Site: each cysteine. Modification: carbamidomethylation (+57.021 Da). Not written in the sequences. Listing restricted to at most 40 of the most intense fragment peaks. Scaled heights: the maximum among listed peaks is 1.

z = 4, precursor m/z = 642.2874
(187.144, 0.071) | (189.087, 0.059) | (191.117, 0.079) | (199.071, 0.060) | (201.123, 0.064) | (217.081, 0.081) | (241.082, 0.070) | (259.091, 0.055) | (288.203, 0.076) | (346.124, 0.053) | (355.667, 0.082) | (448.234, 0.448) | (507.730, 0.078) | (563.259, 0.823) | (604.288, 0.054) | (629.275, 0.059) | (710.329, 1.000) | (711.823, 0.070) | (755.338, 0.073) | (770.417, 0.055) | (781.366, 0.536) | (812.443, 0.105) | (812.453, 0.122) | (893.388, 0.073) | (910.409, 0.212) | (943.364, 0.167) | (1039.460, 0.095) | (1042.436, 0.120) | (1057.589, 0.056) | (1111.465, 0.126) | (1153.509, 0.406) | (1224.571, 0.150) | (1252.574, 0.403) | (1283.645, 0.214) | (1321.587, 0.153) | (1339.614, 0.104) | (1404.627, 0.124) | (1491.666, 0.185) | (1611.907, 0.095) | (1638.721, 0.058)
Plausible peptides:
1. LPHEFHYDNVSTSEEAFDCIR [99%]
Modified residues: only the fixed ones | Molecular formula: C112H160N30O38S | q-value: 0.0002 | Source protein: Methylthioribose-1-phosphate isomerase (MRI1, A0A2J8DWA0) | Residues: 22-42 | Neutral mass: 2565.120 Da | Order not fixed by the main ion series: L1-D8, T12-E14, I20-R21
Explained peaks: {"288.203": "y2", "448.234": "y3", "563.259": "y4", "710.329": "y5", "355.667": "y5++", "781.366": "y6", "910.409": "y7", "1039.460": "b8", "1153.509": "b9", "1252.574": "b10", "1339.614": "b11", "893.388": "b15++", "1321.587": "b11-H2O", "711.823": "b12-H2O++", "755.338": "b13-H2O++", "1638.721": "b14-H2O", "189.087": "int. ST", "199.071": "int. SE-H2O", "217.081": "int. SE", "241.082": "int. EE-H2O", "259.091": "int. EE", "346.124": "int. SEE"}

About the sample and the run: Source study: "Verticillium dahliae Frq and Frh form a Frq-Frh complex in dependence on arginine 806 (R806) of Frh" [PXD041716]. The sample was sourced from Verticillium dahliae JR2. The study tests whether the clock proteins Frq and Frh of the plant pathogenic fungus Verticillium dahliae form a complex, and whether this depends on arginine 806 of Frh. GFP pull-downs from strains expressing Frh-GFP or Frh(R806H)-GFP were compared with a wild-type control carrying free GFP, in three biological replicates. Conditions of this sample: strain: JR2; material: mycelium; medium: simulated xylem medium; time: 2 days; extract: GFP pull-down eluate. Protein digestion was performed with trypsin. Source instrument: Q Exactive HF. These are deconvoluted peaks, so an ion of higher charge, the precursor included, can appear at its 1+ m/z.